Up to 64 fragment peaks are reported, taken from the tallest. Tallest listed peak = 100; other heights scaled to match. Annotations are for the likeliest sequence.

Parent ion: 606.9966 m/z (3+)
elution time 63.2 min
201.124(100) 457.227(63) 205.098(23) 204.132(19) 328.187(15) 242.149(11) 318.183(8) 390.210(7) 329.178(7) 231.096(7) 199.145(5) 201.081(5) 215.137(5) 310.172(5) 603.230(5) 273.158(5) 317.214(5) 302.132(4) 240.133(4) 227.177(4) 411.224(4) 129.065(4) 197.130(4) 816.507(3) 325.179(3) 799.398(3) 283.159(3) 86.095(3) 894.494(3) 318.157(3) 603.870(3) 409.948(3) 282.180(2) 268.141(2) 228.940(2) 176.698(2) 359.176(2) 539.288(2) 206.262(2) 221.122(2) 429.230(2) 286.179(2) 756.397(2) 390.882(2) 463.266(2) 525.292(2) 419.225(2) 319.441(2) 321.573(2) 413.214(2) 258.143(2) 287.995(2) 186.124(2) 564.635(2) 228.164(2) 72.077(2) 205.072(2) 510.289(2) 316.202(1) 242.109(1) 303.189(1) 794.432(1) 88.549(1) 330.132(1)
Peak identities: 86.095 Imm-L/I; 186.124 y2-H2O; 204.132 y2; 205.098 b2; 390.210 y3; 419.225 b4; 756.397 y7-NH3
What it could be: {"GFLTAEEKGLVNGLWGK": "90%"}
Mods: none
Chemical formula: C84H131N21O24
Calculated mass: 1817.9676 Da
Precursor error: +0.2 ppm
Bond coverage: 4 of 16
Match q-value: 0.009
Source protein: Hemoglobin subunit beta-A/B (HBB, P07412)
Residues: 1-17
Protein's organism: Felis catus

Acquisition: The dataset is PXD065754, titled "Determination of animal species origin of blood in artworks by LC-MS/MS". Experimental condition: extract: tryptic peptide digest. The proteins underwent trypsin digestion. Instrument used: timsTOF HT.